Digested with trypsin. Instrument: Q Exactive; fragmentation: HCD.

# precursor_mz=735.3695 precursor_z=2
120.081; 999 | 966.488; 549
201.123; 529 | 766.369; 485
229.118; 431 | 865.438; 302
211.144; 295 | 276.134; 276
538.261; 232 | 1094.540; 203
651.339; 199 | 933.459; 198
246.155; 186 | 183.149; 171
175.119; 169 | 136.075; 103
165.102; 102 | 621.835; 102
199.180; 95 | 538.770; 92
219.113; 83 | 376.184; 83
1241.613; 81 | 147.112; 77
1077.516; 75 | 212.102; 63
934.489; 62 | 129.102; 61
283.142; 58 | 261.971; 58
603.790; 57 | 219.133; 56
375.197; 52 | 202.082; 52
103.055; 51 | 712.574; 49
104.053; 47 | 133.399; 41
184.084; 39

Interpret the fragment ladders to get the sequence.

Precursor (2+) at m/z 735.3695: neutral mass 1468.724 Da.

We read the y series from the C-terminus, starting from water plus a proton (19.018):
y1 175.119: +156.101 = R
y2 246.155: +71.036 = A
y3 375.197: +129.042 = E
y4 538.261: +163.064 = Y
y5 651.339: +113.078 = L/I
y6 766.369: +115.030 = D
y7 865.438: +99.069 = V
y8 966.488: +101.050 = T
y9 1094.540: +128.052 = Q
y10 1241.613: +147.073 = F
From the end of the y ladder to the whole peptide (MH+): 228.12 = tentatively D + L/I, or E + V, order unknown

b ions, from the N-terminus, starting at a proton (1.007):
b2 229.118: +228.111 = tentatively D + L/I, or E + V, or M + P, order unknown
b3 376.184: +147.066 = F

Putting the steps together: {228.111}FQTVDLYEAR. This is not a full sequence. Mass does not tell L from I, so L stands for either.

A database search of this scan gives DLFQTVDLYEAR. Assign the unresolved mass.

228.111: DL, 228.111 by calculation
Peptide mass: 1468.720 Da (calculated).

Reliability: very strong
Fragment ions: 175.119 y(1); 246.155 y(2); 375.197 y(3); 538.261 y(4); 651.339 y(5); 766.369 y(6); 865.438 y(7); 966.488 y(8); 1094.540 y(9); 1241.613 y(10); 229.118 b(2); 376.184 b(3); 538.770 y(9)-H2O^2; 1077.516 b(9)-H2O; 201.123 a(2); 276.134 int(FQ); 120.081 imm. F; 136.075 imm. Y